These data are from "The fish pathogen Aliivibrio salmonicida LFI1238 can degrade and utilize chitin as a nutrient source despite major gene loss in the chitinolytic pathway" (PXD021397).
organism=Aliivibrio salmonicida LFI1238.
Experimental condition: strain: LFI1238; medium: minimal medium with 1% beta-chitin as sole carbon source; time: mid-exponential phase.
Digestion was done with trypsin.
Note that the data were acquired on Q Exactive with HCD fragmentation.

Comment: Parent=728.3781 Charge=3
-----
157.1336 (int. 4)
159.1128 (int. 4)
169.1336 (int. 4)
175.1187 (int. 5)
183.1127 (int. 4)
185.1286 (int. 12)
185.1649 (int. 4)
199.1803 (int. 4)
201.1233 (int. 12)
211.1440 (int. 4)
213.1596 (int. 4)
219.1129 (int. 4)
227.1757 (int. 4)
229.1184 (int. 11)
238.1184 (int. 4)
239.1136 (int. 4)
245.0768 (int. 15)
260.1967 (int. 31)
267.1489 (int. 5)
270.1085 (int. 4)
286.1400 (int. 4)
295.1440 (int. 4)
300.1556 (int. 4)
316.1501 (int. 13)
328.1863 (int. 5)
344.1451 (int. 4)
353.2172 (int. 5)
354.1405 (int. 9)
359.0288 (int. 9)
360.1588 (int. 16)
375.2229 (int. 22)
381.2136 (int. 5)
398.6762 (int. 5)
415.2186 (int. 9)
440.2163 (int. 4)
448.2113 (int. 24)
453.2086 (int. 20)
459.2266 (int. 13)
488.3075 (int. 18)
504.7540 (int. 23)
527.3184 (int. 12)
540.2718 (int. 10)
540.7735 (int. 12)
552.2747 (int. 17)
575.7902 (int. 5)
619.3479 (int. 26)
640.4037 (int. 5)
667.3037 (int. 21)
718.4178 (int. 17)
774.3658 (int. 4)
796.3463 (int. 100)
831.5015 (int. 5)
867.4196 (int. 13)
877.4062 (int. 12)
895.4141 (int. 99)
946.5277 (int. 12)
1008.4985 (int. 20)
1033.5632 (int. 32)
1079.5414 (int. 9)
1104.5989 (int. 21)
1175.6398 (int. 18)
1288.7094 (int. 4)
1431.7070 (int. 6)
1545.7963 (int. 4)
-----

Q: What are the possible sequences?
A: HTDVVDEVLAASDLVMLDIK (confident)

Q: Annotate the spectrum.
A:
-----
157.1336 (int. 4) int(LA-CO)
159.1128 (int. 4) unassigned
169.1336 (int. 4) unassigned
175.1187 (int. 5) unassigned
183.1127 (int. 4) unassigned
185.1286 (int. 12) int(LA)
185.1649 (int. 4) int(VL-CO)
199.1803 (int. 4) unassigned
201.1233 (int. 12) int(EV-CO)
211.1440 (int. 4) unassigned
213.1596 (int. 4) int(VL)
219.1129 (int. 4) unassigned
227.1757 (int. 4) unassigned
229.1184 (int. 11) int(EV)
238.1184 (int. 4) unassigned
239.1136 (int. 4) b2
245.0768 (int. 15) int(DE)
260.1967 (int. 31) y2
267.1489 (int. 5) unassigned
270.1085 (int. 4) unassigned
286.1400 (int. 4) unassigned
295.1440 (int. 4) unassigned
300.1556 (int. 4) unassigned
316.1501 (int. 13) int(TDV)
328.1863 (int. 5) int(DLV)
344.1451 (int. 4) int(VDE)
353.2172 (int. 5) unassigned
354.1405 (int. 9) b3
359.0288 (int. 9) unassigned
360.1588 (int. 16) int(MLD)
375.2229 (int. 22) y3
381.2136 (int. 5) unassigned
398.6762 (int. 5) b7²⁺
415.2186 (int. 9) int(TDVV)
440.2163 (int. 4) unassigned
448.2113 (int. 24) b8²⁺
453.2086 (int. 20) b4
459.2266 (int. 13) int(DLVM)
488.3075 (int. 18) y4
504.7540 (int. 23) b9²⁺
527.3184 (int. 12) unassigned
540.2718 (int. 10) b10²⁺
540.7735 (int. 12) b10²⁺ M+1
552.2747 (int. 17) b5
575.7902 (int. 5) b11²⁺
619.3479 (int. 26) y5
640.4037 (int. 5) unassigned
667.3037 (int. 21) b6
718.4178 (int. 17) y6
774.3658 (int. 4) unassigned
796.3463 (int. 100) b7
831.5015 (int. 5) y7
867.4196 (int. 13) a8
877.4062 (int. 12) b8-H2O
895.4141 (int. 99) b8
946.5277 (int. 12) y8
1008.4985 (int. 20) b9
1033.5632 (int. 32) y9
1079.5414 (int. 9) b10
1104.5989 (int. 21) y10
1175.6398 (int. 18) y11
1288.7094 (int. 4) y12
1431.7070 (int. 6) unassigned
1545.7963 (int. 4) unassigned
-----